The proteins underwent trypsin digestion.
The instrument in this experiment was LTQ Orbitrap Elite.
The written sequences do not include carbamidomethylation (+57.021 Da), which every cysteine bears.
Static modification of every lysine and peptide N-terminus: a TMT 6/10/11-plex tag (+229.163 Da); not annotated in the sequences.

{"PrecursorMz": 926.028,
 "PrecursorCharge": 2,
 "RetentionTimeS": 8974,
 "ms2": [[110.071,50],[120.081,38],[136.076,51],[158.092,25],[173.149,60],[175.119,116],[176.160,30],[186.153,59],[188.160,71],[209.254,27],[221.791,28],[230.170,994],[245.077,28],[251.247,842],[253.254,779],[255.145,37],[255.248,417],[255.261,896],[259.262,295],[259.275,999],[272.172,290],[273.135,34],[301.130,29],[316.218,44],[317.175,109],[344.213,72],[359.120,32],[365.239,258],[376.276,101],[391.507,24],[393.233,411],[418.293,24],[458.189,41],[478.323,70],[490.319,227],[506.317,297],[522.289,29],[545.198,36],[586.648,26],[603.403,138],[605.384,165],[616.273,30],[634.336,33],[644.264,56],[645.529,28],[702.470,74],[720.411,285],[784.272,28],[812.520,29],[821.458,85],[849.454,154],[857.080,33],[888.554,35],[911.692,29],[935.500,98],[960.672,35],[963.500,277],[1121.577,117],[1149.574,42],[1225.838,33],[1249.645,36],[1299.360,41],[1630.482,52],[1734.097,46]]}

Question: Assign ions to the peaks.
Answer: 376.28 y1, 490.32 y2, 603.40 y3, 702.47 y4, 888.55 y5, 393.23 b1, 506.32 b2, 605.38 b3, 720.41 b4, 849.45 b5, 963.50 b6, 1149.57 b7, 365.24 a1, 478.32 a2, 821.46 a5, 935.50 a6, 1121.58 a7, 359.12 internal DEN, 458.19 internal VDEN, 545.20 internal DENW, 136.08 Y immonium, 230.17 intact tag

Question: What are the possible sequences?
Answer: YIVDENWVINK, probability 99%

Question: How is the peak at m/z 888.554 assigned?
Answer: The identity of the m/z 888.554 peak is y5: the last 5 residues (WVINK), charge 1+.

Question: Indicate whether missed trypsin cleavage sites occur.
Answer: None.